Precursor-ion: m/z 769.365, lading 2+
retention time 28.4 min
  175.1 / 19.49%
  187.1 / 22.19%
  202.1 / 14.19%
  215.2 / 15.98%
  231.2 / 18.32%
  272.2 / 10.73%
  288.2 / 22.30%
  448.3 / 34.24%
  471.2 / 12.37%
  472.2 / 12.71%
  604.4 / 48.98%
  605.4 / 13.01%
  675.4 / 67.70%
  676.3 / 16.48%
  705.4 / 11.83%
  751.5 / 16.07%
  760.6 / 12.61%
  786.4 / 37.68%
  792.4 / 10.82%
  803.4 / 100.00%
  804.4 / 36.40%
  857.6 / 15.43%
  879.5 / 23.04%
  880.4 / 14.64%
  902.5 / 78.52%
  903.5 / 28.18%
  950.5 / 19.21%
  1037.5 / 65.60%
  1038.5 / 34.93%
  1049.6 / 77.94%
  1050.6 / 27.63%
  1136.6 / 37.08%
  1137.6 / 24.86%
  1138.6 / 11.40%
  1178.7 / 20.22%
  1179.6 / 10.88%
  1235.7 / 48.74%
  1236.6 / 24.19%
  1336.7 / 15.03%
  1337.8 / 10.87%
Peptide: SNTGEFVQAGVSADR (near certain, 99%)
Modifications: none | Cleavages seen: 10 of 14 | Measured neutral mass: 1536.715 Da | Order not fixed by the main ion series: S1-N2, G10-V11, S12-D14
Ions assigned:
175.1  y1
202.1  b2
272.2  y2-H2O
448.3  y4
471.2  b5-H2O
472.2  b5-NH3
604.4  y6
605.4  y6 13C
675.4  y7
676.3  y7 13C
760.6  parent-H2O^2
786.4  y8-NH3
803.4  y8
804.4  y8 13C
902.5  y9
903.5  y9 13C
1049.6  y10
1050.6  y10 13C
1178.7  y11
1179.6  y11 13C
1235.7  y12
1236.6  y12 13C
1336.7  y13
1337.8  y13 13C

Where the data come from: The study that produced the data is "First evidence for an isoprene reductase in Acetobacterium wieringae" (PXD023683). Recorded for this sample: organism: enrichment culture (Acetobacterium wieringae and Comamonas sp.); material: cells; medium: H2/bicarbonate minimal medium; treatment: no isoprene; time: 10 days. Digest: trypsin. Spectra were recorded on Orbitrap Fusion Lumos using HCD fragmentation. MS2 resolution: low (0.5 m/z tolerance).